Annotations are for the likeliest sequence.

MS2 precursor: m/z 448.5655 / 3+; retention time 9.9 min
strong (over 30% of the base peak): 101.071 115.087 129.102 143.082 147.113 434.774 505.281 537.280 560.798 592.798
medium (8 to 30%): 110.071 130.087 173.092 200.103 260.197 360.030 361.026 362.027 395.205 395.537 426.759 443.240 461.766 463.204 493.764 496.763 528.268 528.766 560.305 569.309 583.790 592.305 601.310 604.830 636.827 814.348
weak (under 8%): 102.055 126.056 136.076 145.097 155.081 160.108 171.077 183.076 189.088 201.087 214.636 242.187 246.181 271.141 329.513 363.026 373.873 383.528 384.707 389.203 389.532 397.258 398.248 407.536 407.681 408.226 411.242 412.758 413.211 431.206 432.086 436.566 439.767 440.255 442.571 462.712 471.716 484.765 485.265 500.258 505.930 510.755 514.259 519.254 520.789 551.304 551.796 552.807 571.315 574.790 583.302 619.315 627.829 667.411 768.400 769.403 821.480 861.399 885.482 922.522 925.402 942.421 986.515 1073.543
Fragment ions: 147.113 is y1, 260.197 is y2, 397.258 is y3, 885.482 is y7, 443.240 is y7++, 986.515 is y8, 493.764 is y8++, 1073.543 is y9, 537.280 is y9++, 601.310 is y10++, 636.827 is y11++, 143.082 is b2, 271.141 is b3, 129.102 is y1-H2O, 130.087 is y1-NH3, 242.187 is y2-H2O, 821.480 is y7-CH4SO, 411.242 is y7-CH4SO++, 922.522 is y8-CH4SO, 461.766 is y8-CH4SO++, 484.765 is y8-H2O++, 505.281 is y9-CH4SO++, 528.268 is y9-H2O++, 528.766 is y9-NH3++, 569.309 is y10-CH4SO++, 592.305 is y10-H2O++, 592.798 is y10-NH3++, 604.830 is y11-CH4SO++, 627.829 is y11-H2O++, 115.087 is a2, 145.097 is int TA-CO, 155.081 is int TA-H2O, 171.077 is int ST-H2O, 173.092 is int TA, 189.088 is int ST, 200.103 is int AQ, 101.071 is immonium Q, 110.071 is immonium H
Candidates:
1. AAQSTAM(ox)NRHIK, 0.99
Modified residues: oxidation on M7 | Calculated monoisotopic mass: 1342.6776 Da | Error: -2.2 ppm | Share of listed intensity explained: 62% | Bond coverage: 8 of 11 | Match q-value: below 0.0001 | Taxon: Mus musculus | Residues whose order the peaks leave open: A6-R9

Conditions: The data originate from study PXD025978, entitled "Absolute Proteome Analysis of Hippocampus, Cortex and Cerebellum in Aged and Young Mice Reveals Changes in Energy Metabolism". Organism of origin: Mus musculus. Proteins were subjected to digestion with trypsin. Mass spectrometer Q Exactive HF, fragmentation HCD.